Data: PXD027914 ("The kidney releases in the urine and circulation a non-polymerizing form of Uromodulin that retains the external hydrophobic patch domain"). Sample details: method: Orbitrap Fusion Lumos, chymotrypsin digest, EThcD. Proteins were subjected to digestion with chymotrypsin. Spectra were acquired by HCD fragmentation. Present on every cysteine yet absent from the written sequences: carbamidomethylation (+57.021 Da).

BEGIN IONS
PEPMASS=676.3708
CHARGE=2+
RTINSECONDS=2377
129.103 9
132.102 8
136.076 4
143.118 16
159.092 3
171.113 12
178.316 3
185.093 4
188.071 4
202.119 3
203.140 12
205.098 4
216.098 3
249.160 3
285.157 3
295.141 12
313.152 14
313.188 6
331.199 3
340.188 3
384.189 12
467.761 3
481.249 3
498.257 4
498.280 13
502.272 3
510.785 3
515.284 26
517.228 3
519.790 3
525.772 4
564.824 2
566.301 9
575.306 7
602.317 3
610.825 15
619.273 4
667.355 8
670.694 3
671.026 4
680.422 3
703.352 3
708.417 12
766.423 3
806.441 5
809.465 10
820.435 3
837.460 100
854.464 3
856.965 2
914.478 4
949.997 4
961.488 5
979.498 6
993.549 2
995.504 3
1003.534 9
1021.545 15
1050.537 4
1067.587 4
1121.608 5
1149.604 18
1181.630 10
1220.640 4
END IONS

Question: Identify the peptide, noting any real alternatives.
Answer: AVNGRPLEPSQAL, 99%

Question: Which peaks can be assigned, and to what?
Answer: 132.102: y1 | 143.118: a2 | 171.113: b2 | 185.093: internal PS | 203.140: y2 | 216.098: internal SQ | 285.157: b3 | 295.141: internal PSQ-H2O | 313.152: internal PSQ | 313.188: y3-H2O | 331.199: y3 | 340.188: internal PLE | 384.189: internal PSQA | 467.761: b9^2+ | 481.249: b5-NH3 | 498.257: y5-NH3 | 498.280: b5 | 502.272: b10-H2O^2+ | 515.284: y5 | 566.301: b11-H2O^2+ | 575.306: b11^2+ | 602.317: b12-NH3^2+ | 610.825: b12^2+ | 680.422: a7 | 708.417: b7 | 809.465: a8 | 820.435: b8-NH3 | 837.460: b8 | 854.464: y8 | 993.549: a10 | 1003.534: b10-H2O | 1021.545: b10 | 1067.587: y10 | 1121.608: a11 | 1149.604: b11 | 1181.630: y11 | 1220.640: b12